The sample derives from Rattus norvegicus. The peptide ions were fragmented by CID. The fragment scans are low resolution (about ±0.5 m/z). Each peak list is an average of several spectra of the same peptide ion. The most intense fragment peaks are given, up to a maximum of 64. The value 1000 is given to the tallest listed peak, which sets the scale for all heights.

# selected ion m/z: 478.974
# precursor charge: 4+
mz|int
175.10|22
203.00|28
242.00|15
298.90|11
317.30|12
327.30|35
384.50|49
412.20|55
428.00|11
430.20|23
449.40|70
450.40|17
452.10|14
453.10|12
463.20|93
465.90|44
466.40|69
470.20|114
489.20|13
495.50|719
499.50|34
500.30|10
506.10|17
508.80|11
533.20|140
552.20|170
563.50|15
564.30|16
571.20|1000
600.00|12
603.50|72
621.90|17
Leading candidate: DSGGISDRDLEDVAGHGGR
Certainty: secure
Elemental formula: C75H121N27O32
Share of listed intensity explained: 76%
Bond coverage: 6 of 18
Annotation:
  571.20 y17³⁺
  495.50 y14³⁺
  552.20 y16³⁺
  533.20 y15³⁺
  449.40 y9²⁺
  412.20 b5-H2O
  327.30 y7²⁺
  203.00 b2
  430.20 b5